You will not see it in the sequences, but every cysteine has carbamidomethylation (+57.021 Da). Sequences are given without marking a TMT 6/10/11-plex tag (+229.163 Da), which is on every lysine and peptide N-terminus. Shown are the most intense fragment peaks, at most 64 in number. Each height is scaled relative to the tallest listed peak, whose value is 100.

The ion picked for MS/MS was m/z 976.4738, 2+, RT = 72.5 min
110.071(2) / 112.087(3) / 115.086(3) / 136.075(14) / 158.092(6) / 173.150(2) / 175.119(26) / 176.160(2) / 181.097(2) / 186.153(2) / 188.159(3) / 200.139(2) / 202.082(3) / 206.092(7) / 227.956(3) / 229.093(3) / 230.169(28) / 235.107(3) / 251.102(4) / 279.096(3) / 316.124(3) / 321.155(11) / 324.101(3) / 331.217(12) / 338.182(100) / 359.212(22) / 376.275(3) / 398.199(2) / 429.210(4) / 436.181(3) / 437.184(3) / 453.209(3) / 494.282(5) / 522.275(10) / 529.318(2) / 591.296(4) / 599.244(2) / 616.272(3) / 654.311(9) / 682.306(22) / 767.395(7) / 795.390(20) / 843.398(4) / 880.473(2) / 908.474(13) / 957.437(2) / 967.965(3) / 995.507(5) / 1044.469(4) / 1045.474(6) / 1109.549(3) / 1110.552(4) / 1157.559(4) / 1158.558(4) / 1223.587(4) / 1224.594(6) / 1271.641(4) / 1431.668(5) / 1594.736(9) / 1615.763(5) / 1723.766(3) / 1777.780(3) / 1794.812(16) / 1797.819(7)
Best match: EYCLLSNNIYDYR, 99%
Mods: only the fixed ones; Elemental formula: C84[13C]4H131N20[15N]O27S; Error: -0.9 ppm; Explained intensity: 80%; Backbone bonds with an ion: 12 of 12; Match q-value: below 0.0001; From protein: Isoform 7b of Myosin heavy chain, muscle (Mhc, P05661-5); Residues: 298-310; Neutral mass: 1950.933 Da; Order not shown by the fragments: none
Labelled peaks: 112.087 immonium R-NH3, 136.075 immonium Y, 158.092 y1-NH3+, 175.119 y1+, 202.082 internal SN, 229.093 internal NN, 230.169 whole tag, 251.102 internal YD-CO, 279.096 internal YD, 316.124 internal SNN, 321.155 y2-NH3+, 324.101 internal YC, 331.217 a1+, 338.182 y2+, 359.212 b1+, 429.210 internal LSNN, 436.181 y3-NH3+, 437.184 internal YCL, 453.209 y3+, 494.282 a2+, 522.275 b2+, 599.244 y4-NH3+, 616.272 y4+, 654.311 a3+, 682.306 b3+, 767.395 a4+, 795.390 b4+, 843.398 y6+, 880.473 a5+, 908.474 b5+, 957.437 y7+, 967.965 p-NH3++, 995.507 b6+, 1044.469 y8+, 1045.474 y8+ M+1, 1109.549 b7+, 1110.552 b7+ M+1, 1157.559 y9+, 1158.558 y9+ M+1, 1223.587 b8+, 1224.594 b8+ M+1

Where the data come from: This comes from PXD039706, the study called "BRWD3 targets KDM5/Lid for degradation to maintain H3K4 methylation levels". Species of origin: Drosophila melanogaster. Experimental condition: material: embryos; time: 18-24 h after egg laying; extract: anti-HA immunoprecipitation; mixed conditions: BRWD3-HA IP and Oregon-R control IP, 3 replicates each. The proteins had been digested by trypsin. Spectra from Orbitrap Fusion, fragmentation method HCD.